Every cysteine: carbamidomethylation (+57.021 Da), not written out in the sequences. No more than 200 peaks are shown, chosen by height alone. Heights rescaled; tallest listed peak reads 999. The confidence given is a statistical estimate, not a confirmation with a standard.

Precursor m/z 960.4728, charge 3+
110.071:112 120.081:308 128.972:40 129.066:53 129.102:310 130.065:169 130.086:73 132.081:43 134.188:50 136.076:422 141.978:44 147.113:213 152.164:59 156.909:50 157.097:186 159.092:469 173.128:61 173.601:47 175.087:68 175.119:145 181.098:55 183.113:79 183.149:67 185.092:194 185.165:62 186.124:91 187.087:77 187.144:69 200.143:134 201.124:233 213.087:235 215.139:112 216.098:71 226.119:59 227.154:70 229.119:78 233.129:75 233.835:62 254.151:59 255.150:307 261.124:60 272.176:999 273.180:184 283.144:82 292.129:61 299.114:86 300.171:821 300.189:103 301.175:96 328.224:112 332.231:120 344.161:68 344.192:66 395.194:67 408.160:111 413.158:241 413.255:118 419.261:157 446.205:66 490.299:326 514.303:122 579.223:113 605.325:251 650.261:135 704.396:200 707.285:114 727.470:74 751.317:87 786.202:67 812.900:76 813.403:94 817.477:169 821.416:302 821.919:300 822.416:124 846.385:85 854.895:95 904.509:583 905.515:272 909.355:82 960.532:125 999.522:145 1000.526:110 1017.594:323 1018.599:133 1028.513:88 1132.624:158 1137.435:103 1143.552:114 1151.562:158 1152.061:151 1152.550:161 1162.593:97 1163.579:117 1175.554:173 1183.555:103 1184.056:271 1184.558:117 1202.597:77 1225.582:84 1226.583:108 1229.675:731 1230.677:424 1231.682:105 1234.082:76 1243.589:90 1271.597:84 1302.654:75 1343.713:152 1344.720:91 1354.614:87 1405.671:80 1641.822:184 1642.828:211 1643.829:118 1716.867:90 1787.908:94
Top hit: WLLTPYM[Oxidation]GNAGW[Oxidation]NNPDISLVDASGKK (leaning, 70%); alternatively anything else (doubtful, 30%)
Peak identities: 147.113 y1, 332.231 y3, 419.261 y4, 490.299 y5, 605.325 y6, 704.396 y7, 817.477 y8, 904.509 y9, 1017.594 y10, 1132.624 y11, 1229.675 y12, 1343.713 y13, 1716.867 y16, 1787.908 y17, 1183.555 y22 2+, 1234.082 y23 2+, 300.171 b2, 413.255 b3, 514.303 b4, 129.102 y1-H2O, 130.086 y1-NH3, 1641.822 y15-H2O, 821.416 y15-H2O 2+, 1151.562 y22-CH4SO 2+, 272.176 a2, 129.066 internal AG, 173.128 internal IS-CO, 183.113 internal IS-H2O, 185.092 internal PD-CO, 186.124 internal GK, 187.144 internal LT-CO, 201.124 internal IS, 213.087 internal PD, 215.139 internal LT, 216.098 internal ASG, 229.119 internal DI, 233.129 internal PY-CO, 261.124 internal PY, 328.224 internal LLT, 344.192 internal ASGK, 408.160 internal PYM[Oxidation], 579.223 internal PYM[Oxidation]GN, 650.261 internal PYM[Oxidation]GNA, 136.076 Y immonium, 159.092 W immonium, 273.180 a2 M+1, 301.175 b2 M+1, 821.919 y15-H2O 2+ M+1, 822.416 y15-H2O 2+ M+2, 905.515 y9 M+1, 1018.599 y10 M+1, 1152.061 y22-CH4SO 2+ M+1, 1184.056 y22 2+ M+1, 1184.558 y22 2+ M+2, 1230.677 y12 M+1, 1231.682 y12 M+2, 1344.720 y13 M+1, 1642.828 y15-H2O M+1, 1643.829 y15-H2O M+2

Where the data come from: Material from Prevotella intermedia ATCC 25611 = DSM 20706 was analysed. Conditions of this sample: strain: ATCC 25611. Digestion protease: trypsin. Data acquired on Orbitrap Fusion Lumos.